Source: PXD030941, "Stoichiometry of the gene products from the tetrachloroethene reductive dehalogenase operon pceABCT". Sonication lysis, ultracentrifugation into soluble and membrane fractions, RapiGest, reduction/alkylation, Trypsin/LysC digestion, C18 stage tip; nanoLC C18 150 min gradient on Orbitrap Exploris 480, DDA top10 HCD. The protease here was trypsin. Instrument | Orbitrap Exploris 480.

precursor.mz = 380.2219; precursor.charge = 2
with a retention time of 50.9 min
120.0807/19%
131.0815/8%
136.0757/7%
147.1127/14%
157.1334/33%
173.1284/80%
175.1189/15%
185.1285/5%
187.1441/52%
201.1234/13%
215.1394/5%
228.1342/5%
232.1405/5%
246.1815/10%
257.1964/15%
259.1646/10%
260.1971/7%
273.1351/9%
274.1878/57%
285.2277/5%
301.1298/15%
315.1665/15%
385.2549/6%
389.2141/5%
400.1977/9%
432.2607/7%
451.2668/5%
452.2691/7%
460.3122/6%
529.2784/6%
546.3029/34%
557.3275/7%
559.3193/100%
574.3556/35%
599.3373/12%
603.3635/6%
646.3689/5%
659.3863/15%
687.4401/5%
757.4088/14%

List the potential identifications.
SLGLDVR (probable, 90%)

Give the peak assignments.
173.1284 [a2], 175.1189 [y1], 201.1234 [b2], 274.1878 [y2], 389.2141 [y3], 559.3193 [y5]

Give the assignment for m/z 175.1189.
m/z 175.1189 represents y1, namely the last residue (R), charge 1+.

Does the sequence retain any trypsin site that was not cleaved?
No site was missed.

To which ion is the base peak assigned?
It is y5 at m/z 559.3193: the last 5 residues (GLDVR), charge 1+.